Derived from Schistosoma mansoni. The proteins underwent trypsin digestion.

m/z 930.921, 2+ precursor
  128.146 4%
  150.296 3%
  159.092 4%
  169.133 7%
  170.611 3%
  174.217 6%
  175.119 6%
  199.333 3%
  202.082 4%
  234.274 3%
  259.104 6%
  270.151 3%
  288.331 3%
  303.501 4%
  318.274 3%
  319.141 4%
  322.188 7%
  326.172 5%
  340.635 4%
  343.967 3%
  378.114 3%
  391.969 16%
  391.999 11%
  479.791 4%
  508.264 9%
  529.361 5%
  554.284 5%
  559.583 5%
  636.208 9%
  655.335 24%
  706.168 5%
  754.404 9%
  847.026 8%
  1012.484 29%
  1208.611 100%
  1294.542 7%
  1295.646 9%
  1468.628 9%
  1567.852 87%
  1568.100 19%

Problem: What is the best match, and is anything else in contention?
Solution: C[Carbamidomethyl]SFGNSPVEEVFWFR
Confidence in the match: 99%

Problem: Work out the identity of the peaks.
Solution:
  1208.611 y9+
  1012.484 y7+
  655.335 y4+
  636.208 b6-NH3+
  754.404 y5+
  1295.646 y10+
  508.264 y3+
  322.188 y2+
  175.119 y1+
  259.104 internal GNS
  326.172 internal PVE
  554.284 internal PVEEV
  319.141 internal FGN
  159.092 imm. W
  202.082 internal NS